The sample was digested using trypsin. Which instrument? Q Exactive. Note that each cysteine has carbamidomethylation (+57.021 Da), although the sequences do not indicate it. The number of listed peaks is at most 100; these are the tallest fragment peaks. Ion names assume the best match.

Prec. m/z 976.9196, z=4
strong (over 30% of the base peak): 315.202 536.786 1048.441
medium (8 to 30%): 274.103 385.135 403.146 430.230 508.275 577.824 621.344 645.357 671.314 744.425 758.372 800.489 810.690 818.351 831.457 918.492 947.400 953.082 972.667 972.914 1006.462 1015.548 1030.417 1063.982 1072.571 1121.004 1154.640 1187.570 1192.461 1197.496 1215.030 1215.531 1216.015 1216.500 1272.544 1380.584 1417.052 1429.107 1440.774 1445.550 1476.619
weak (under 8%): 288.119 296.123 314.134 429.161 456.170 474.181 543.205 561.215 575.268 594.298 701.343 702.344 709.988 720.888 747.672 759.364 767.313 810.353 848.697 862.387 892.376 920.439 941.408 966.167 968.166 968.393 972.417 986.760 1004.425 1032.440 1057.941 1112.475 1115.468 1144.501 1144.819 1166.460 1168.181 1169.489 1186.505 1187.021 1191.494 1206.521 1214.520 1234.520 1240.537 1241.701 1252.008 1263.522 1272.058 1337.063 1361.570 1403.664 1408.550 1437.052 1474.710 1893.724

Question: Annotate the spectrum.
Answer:
315.202: y3 +PAK
430.230: y4 +D
645.357: y6 +SK
744.425: y7 +V
831.457: y8 +S
918.492: y9 +S
1015.548: y10 +P
508.275: y10^2
1072.571: y11 +G
536.786: y11^2
594.298: y12^2 +D
1403.664: y14 +SE
702.344: y14^2
1474.710: y15 +A
920.439: y18^2 +HEV
1006.462: y20^2 +GD
671.314: y20^3
1063.982: y21^2 +N[+0.9840]
1121.004: y22^2 +N
747.672: y22^3
1186.505: y23^2 +M
1215.030: y24^2 +G
810.353: y24^3
1272.544: y25^2 +N[+0.9840]
848.697: y25^3
1337.063: y26^2 +E
1380.584: y27^2 +S
1429.107: y28^2 +P
953.082: y28^3
986.760: y29^3 +T
1115.468: y32^3 +KEE
1144.501: y33^3 +S
1168.181: y34^3 +A
274.103: b3 +DAS
403.146: b4 +E
474.181: b5 +A
561.215: b6 +S
818.351: b8 +KE
947.400: b9 +E
1048.441: b10 +T
1361.570: b13 +PSE
1476.619: b14 +N[+0.9840]
767.313: b15^2 +G
1893.724: b18 +MNN[+0.9840]
1166.460: b22^2
1417.052: b27^2
1445.550: b28^2 +G
1197.496: b35^3
1112.475: y22-17^2
1206.521: y24-17^2
1263.522: y25-18^2
385.135: b4-18
456.170: b5-18
543.205: b6-18
1030.417: b10-18
1214.520: b12-18
1408.550: b27-17^2
1437.052: b28-17^2
972.417: parent-18^4
972.667: parent-17^4
288.119: int. ASE
296.123: int. PSE-18
314.134: int. PSE
429.161: int. PSEN[+0.9840]
810.690: y24^3 13C
972.914: parent-17^4 13C
1215.531: y24^2 13C

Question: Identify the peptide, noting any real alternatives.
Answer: DASEASKEETPSEN[+0.9840]GMNN[+0.9840]GDHEVASEDGPSSVSKDPAK, probable, 95%